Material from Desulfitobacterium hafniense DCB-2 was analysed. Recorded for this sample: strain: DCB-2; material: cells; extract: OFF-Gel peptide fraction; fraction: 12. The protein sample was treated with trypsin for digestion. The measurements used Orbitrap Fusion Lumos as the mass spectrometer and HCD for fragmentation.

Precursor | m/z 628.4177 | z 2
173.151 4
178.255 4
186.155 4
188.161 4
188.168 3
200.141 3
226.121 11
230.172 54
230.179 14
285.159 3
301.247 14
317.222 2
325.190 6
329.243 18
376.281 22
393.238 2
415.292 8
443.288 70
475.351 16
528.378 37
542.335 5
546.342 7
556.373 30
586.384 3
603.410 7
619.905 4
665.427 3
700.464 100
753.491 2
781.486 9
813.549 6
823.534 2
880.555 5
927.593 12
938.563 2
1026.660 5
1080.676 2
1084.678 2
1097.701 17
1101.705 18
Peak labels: y4 (700.464), b2 (443.288), cleaved tag (230.172), a3 (528.378), b3 (556.373), y1 (376.281), b1 (329.243), y2 (475.351), a1 (301.247), y6 (927.593), PQ internal (226.121), b5 (781.486), a2 (415.292), y3 (603.410), y5 (813.549), NIP internal (325.190), b6 (880.555), precursor-NH3^2 (619.905), y3-NH3 (586.384), a5 (753.491)
Peptide: (+229.16)-VNIPQVK(+229.16)
Reliability: 99%
Mods: a TMT 6/10/11-plex tag on the N-terminus and a TMT 6/10/11-plex tag on K7; Molecular formula: C52[13C]8H104N12[15N]2O14; Calculated monoisotopic mass: 1254.8066 Da; Precursor error: +11.4 ppm; Backbone bonds with an ion: 6 of 6; Precursor neutral mass: 1254.821 Da; Order not shown by the fragments: none